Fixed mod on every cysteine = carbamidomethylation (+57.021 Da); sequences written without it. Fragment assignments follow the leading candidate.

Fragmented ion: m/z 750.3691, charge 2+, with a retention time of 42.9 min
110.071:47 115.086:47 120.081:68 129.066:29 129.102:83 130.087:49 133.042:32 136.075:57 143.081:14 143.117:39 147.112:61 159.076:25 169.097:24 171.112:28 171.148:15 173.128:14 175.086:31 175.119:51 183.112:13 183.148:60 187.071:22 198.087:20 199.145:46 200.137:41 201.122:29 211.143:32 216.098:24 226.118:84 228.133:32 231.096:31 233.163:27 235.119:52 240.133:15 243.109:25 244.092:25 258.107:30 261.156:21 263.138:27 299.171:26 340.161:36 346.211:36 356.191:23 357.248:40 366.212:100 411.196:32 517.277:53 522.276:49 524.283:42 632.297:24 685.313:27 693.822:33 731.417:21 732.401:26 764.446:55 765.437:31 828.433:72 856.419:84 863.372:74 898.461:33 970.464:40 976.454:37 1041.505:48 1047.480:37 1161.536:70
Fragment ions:
129.102 → y(1)-H2O
130.087 → y(1)-NH3
133.042 → C(cam) immonium
147.112 → y(1)
183.148 → a(2)
211.143 → b(2)
299.171 → internal NAI
340.161 → internal PQN
357.248 → y(3)
411.196 → internal PQNA
517.277 → y(4)
524.283 → b(5)
632.297 → y(5)
685.313 → y(12)-NH3++
693.822 → y(12)++
863.372 → y(7)
976.454 → y(8)
1047.480 → y(9)
1161.536 → y(10)
Proposed peptide: LPQNAICADCPIK
Conf.: 99%
Mods: only the fixed ones; Measured neutral mass: 1498.724 Da

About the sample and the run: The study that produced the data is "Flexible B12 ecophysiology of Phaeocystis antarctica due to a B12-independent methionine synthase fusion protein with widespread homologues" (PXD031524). The sample analysed here came from Phaeocystis antarctica. The sample was digested using trypsin. Data were collected on Q Exactive.